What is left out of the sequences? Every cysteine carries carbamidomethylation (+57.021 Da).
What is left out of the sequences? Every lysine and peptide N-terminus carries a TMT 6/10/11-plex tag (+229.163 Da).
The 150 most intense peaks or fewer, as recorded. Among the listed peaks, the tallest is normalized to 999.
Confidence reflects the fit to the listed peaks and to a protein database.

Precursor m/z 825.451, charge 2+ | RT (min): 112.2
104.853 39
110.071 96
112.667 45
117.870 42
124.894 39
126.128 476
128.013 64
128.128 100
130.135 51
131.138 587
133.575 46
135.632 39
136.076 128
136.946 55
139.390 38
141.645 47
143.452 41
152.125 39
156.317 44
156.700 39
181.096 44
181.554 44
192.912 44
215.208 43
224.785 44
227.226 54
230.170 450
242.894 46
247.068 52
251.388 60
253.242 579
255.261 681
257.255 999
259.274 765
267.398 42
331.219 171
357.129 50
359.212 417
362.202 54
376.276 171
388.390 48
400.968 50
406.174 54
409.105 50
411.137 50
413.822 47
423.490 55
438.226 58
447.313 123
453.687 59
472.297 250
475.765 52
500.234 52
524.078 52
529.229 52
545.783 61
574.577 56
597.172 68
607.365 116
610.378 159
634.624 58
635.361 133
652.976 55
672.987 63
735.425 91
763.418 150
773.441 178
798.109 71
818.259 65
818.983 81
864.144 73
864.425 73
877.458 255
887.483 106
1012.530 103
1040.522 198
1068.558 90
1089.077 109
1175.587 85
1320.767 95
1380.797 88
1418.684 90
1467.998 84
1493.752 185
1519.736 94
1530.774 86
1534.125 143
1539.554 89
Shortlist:
* ELYQNYYAK - confident, 99%
PTMs: only the fixed ones
Calculated mass: 1648.8867 Da
Share of listed intensity explained: 39%
Cleavages seen: 8 of 8
Organism: Mytilus galloprovincialis
Stretches of unproven order: none
Interpreted peaks:
tag reporter: 126.128
tag reporter: 128.128
tag reporter: 130.135
tag reporter: 131.138
Imm-Y: 136.076
intact tag: 230.170
a1: 331.219
b1: 359.212
y1: 376.276
YQN internal: 406.174
y2: 447.313
b2: 472.297
a3: 607.365
y3: 610.378
b3: 635.361
a4: 735.425
b4: 763.418
y4: 773.441
b5: 877.458
y5: 887.483
a6: 1012.530
b6: 1040.522

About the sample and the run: organism=Mytilus galloprovincialis. Sample conditions: run type: fraction series; material: gills; mixed conditions: control, solvent control (acetone) and TDCPP 10 µg/L at 7 and 28 days; extract: high pH reversed-phase peptide fraction; fraction: fraction 7. Proteins were cut into peptides with trypsin. What were the spectra measured on? LTQ Orbitrap Elite.